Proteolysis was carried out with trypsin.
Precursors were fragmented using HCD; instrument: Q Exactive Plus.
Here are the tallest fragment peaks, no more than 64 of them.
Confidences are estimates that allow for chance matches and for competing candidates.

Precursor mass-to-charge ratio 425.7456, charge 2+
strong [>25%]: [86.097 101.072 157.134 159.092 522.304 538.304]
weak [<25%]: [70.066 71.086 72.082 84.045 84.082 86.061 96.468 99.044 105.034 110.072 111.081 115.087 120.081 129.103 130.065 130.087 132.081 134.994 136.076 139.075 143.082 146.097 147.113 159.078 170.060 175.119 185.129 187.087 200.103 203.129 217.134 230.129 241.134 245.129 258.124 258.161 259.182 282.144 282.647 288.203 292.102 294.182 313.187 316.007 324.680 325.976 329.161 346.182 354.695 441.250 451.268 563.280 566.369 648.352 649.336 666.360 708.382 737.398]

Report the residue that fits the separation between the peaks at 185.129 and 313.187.
A residue mass of 128.059, that of glutamine (Q), matches the observed gap of 128.058.

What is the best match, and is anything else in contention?
LAQPFFK
Est. probability: 99%

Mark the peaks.
70.07 [immonium P], 84.05 [immonium Q-NH3], 84.08 [immonium K-NH3], 86.10 [immonium L/I], 101.07 [immonium Q], 120.08 [immonium F], 129.10 [y1-H2O+], 130.09 [y1-NH3+], 147.11 [y1+], 157.13 [a2+], 185.13 [b2+], 200.10 [int. AQ], 217.13 [int. PF-CO], 245.13 [int. PF], 294.18 [y2+], 313.19 [b3+], 441.25 [y3+], 538.30 [y4+], 649.34 [y5-NH3+], 666.36 [y5+], 737.40 [y6+]